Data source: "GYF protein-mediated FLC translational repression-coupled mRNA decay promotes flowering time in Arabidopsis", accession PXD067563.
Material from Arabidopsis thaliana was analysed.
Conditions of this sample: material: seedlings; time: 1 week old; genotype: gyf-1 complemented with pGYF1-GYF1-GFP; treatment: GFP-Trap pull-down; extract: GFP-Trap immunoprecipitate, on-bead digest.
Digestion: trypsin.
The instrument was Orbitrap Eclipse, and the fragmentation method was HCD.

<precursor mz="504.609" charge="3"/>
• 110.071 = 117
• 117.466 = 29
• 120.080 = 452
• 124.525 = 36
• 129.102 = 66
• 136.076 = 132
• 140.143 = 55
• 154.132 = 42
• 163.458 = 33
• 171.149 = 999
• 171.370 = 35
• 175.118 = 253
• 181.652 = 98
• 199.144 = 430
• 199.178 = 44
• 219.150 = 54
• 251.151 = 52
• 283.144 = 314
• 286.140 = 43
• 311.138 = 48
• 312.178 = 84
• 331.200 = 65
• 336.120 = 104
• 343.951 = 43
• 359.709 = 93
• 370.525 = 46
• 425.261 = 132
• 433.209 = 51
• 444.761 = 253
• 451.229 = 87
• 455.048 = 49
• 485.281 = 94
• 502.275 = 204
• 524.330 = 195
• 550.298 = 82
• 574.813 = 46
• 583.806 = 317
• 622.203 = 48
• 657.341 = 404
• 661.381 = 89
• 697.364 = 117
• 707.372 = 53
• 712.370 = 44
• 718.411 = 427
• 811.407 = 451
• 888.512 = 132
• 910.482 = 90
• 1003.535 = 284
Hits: {"VVFYDGLGHVLHR": "high"}
Mods: none
Calculated mass: 1510.8045 Da
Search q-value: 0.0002
Precursor neutral mass: 1510.805 Da
Fragment ions: 175.118 is y(1); 312.178 is y(2); 425.261 is y(3); 524.330 is y(4); 661.381 is y(5); 331.200 is y(5)++; 718.411 is y(6); 359.709 is y(6)++; 888.512 is y(8); 444.761 is y(8)++; 1003.535 is y(9); 502.275 is y(9)++; 583.806 is y(10)++; 657.341 is y(11)++; 199.144 is b(2); 171.149 is a(2); 251.151 is internal LH; 283.144 is internal FY-CO; 286.140 is internal DGL; 311.138 is internal FY; 336.120 is internal YDG; 110.071 is Imm-H; 120.080 is Imm-F; 136.076 is Imm-Y
Likely interfering peptide: VVNFVFER, 2+, precursor 505.28. Ions: 451.229 is y(3); 550.298 is y(4); 697.364 is y(5); 811.407 is y(6); 910.482 is y(7)